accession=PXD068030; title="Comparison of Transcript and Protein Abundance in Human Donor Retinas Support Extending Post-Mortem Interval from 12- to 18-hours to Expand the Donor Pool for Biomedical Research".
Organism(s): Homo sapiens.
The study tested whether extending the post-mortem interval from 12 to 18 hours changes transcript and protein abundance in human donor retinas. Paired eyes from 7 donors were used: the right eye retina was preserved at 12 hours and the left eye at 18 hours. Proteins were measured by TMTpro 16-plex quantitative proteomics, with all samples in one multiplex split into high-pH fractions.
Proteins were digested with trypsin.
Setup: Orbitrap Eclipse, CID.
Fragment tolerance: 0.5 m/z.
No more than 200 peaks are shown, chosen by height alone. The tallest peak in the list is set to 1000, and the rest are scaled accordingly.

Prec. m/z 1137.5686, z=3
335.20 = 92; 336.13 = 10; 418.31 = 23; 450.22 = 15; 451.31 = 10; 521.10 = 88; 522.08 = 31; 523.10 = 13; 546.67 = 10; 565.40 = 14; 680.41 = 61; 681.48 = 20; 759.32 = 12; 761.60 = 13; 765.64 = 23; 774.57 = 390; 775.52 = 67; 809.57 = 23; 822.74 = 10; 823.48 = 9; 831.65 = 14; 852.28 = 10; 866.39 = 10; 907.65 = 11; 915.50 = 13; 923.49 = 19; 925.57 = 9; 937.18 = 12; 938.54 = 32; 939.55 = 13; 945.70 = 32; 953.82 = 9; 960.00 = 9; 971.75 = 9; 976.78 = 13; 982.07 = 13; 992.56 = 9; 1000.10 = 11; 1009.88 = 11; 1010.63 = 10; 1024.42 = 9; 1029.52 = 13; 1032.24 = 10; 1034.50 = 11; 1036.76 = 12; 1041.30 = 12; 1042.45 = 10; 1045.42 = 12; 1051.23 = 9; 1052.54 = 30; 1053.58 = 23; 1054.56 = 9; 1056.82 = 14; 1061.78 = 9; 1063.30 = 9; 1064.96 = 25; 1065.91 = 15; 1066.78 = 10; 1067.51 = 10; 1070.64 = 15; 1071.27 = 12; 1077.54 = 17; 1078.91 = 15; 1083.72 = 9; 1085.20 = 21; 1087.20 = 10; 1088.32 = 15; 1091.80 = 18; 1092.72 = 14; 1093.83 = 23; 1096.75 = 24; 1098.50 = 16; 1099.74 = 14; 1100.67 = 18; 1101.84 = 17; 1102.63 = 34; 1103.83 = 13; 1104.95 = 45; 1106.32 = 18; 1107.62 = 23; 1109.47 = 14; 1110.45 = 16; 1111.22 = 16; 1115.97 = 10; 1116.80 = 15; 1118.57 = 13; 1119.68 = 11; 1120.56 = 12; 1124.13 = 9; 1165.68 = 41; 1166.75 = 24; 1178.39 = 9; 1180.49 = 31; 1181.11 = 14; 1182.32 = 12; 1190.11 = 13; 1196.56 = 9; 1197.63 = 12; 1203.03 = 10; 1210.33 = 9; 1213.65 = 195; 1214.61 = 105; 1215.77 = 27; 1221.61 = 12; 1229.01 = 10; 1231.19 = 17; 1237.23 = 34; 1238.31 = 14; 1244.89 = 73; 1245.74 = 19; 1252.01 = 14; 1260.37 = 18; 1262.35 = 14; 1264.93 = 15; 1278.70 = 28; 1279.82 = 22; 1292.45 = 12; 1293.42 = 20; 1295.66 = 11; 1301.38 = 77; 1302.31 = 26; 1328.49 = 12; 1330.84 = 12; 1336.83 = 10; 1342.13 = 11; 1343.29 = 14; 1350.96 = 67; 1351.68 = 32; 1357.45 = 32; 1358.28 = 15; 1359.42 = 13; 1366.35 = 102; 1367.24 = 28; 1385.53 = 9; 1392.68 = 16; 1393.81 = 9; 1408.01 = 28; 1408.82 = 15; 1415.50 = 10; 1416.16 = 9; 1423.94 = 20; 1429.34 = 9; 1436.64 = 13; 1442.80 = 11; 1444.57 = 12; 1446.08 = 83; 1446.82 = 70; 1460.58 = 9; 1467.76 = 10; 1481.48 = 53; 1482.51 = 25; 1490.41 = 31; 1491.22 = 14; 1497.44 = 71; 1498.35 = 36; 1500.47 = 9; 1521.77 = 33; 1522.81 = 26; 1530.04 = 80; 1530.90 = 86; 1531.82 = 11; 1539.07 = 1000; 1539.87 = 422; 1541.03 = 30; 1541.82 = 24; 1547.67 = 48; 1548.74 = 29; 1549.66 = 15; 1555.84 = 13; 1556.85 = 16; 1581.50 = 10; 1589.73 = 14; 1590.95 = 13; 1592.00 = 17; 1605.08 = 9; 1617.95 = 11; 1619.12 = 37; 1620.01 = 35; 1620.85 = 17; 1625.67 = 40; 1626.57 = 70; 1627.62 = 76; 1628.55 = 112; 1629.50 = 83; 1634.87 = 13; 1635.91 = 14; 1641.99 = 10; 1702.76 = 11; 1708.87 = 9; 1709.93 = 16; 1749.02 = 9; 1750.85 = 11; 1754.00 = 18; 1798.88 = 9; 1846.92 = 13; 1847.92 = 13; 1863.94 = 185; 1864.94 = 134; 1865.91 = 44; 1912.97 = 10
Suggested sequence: (+304.21)-IFDEENILNELNDPLREEIVNFN(+0.98)C(+57.02)R
Probability correct: 95%
Next best: -
Intensity explained: 43%
From protein: Potassium/sodium hyperpolarization-activated cyclic nucleotide-gated channel 1 (HCN1, O60741)
Location: 443-467
Measured neutral mass: 3409.684 Da
Order not shown by the fragments: F2-D3, N6-I7, N9-E10, L11-D13, P14-E18
Ion assignments:
335.20	y2
418.31	b1
680.41	b3
681.48	b3+i
774.57	y12(2+)
809.57	b4
938.54	b5
939.55	b5+i
945.70	y15(2+)
1165.68	b7
1166.75	b7+i
1237.23	y20(2+)
1244.89	b18(2+)
1278.70	b8
1279.82	b8+i
1301.38	b19(2+)
1350.96	b20(2+)
1366.35	y22(2+)
1408.01	b21(2+)
1481.48	b22(2+)
1497.44	y24(2+)
1521.77	b10
1522.81	b10+i
1530.04	b23-18(2+)
1539.07	b23(2+)
1547.67	y12
1548.74	y12+i
1619.12	b24(2+)
1863.94	b13
1864.94	b13+i